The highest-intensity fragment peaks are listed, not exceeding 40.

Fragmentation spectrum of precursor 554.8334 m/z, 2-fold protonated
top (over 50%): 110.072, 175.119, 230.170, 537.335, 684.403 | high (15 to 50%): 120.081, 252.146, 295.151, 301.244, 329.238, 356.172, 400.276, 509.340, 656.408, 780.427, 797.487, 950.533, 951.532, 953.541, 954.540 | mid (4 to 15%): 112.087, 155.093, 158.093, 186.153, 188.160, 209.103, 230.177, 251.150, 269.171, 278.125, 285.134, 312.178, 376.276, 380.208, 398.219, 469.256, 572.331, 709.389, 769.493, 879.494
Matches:
#1 [TMT6plex]-VAHFIHR: 0.99
Precursor mass error: +1.6 ppm
Share of listed intensity explained: 80%
Protein match: Serine hydroxymethyltransferase, cytosolic (SHMT1, P34896)
Taxon: Homo sapiens
Identified fragments: {"imm. H": 110.072, "tag ion": 230.170, "y1": 175.119, "b3": 537.335, "b4": 684.403, "b2": 400.276, "b1": 329.238, "y6": 780.427, "a4": 656.408, "a1": 301.244, "y2-NH3": 295.151, "imm. F": 120.081, "AHF internal": 356.172, "a3": 509.340, "b5": 797.487, "AH internal": 209.103, "y1-NH3": 158.093, "y2": 312.178, "y5": 709.389, "HFI internal": 398.219, "IH internal": 251.150, "y4": 572.331, "a5": 769.493, "HF internal": 285.134, "AHFI internal": 469.256, "imm. R-NH3": 112.087}

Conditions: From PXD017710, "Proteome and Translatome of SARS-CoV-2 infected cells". Species of origin: Homo sapiens. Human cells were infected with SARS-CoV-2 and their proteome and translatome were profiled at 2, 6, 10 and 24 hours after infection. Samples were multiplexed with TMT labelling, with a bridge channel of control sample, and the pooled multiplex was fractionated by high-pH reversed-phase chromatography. Digested with trypsin. Recorded with HCD fragmentation (instrument: Q Exactive HF).